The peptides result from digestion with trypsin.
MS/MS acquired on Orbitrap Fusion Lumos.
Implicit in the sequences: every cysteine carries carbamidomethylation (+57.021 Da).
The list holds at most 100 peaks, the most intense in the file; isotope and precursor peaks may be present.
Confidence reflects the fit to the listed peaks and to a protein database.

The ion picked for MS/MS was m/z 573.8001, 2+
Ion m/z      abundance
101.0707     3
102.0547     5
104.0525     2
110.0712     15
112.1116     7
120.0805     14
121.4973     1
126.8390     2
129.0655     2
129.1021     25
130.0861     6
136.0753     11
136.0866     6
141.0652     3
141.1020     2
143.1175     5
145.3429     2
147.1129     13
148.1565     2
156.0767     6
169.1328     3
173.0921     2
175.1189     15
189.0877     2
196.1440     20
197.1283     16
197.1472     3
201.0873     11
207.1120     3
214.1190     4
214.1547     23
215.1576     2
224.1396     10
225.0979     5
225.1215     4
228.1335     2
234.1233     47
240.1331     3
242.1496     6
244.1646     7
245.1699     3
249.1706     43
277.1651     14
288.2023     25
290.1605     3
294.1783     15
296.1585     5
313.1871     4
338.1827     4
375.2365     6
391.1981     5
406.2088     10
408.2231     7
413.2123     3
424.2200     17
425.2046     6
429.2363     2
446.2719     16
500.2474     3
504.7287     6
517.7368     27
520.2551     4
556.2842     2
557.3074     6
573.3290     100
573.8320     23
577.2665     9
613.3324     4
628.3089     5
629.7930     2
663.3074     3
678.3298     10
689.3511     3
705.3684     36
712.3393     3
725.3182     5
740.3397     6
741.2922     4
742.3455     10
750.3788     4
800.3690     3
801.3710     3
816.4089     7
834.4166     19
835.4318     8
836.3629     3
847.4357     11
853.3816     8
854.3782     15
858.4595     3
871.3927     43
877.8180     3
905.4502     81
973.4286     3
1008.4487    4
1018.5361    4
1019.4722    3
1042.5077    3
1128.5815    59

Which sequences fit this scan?
#1 QLAEMQATVR, probability 99%

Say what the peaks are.
175.12 [y(1)] | 375.24 [y(3)] | 446.27 [y(4)] | 705.37 [y(6)] | 834.42 [y(7)] | 905.45 [y(8)] | 1018.54 [y(9)] | 242.15 [b(2)] | 313.19 [b(3)] | 557.31 [y(5)-17] | 816.41 [y(7)-18] | 224.14 [b(2)-18] | 225.12 [b(2)-17] | 296.16 [b(3)-17] | 424.22 [b(4)-18] | 425.20 [b(4)-17] | 101.07 [a(1)] | 214.15 [a(2)] | 102.05 [imm. E] | 104.05 [imm. M] | 215.16 [a(2) isotope]

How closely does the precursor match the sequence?
The error is -0.6 ppm relative to the theoretical m/z of 573.8004.